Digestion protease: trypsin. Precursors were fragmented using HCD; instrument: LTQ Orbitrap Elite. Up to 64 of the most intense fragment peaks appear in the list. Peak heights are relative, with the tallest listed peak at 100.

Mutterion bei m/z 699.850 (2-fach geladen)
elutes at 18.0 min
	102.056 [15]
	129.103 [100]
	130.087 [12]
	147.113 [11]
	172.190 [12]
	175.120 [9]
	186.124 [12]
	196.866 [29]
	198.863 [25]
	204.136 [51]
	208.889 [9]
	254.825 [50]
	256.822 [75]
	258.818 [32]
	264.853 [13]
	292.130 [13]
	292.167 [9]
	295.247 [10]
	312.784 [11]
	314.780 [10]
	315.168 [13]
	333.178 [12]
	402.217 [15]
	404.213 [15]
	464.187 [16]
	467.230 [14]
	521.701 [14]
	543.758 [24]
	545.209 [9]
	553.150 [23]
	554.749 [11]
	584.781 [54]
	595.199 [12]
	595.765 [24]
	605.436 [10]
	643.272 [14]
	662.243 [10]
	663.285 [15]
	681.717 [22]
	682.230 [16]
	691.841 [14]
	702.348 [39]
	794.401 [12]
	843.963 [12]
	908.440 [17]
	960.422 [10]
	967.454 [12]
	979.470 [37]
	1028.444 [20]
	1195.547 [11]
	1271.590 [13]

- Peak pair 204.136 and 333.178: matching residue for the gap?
  The gap amounts to 129.042; the matching residue is glutamate (E) at residue mass 129.043.

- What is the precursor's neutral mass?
  1397.685 Da, obtained as 2 × (m/z − 1.00728).

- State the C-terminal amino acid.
  It is lysine (K).

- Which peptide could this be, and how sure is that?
  1. KYQANTSTTAEGK | almost certain, 99%

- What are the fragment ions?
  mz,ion
102.056,imm(E)
129.103,y1-18
130.087,y1-17
147.113,y1
186.124,y2-18
204.136,y2
292.167,b2
315.168,y3-18
333.178,y3
402.217,b3-18
404.213,y4
794.401,y8
908.440,y9
979.470,y10
1195.547,b11

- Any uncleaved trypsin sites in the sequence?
  The enzyme failed to cut after K1, giving a count of 1.

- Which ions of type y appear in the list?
  y1, y2, y3, y4, y8, y9 and y10.

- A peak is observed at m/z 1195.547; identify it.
  The signal at m/z 1195.547 corresponds to b11, namely the first 11 residues (KYQANTSTTAE), charge 1+.

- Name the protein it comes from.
  Nucleoporin NDC1 (CAALFM_C600560WA, A0A1D8PPE5), residues 437 to 449.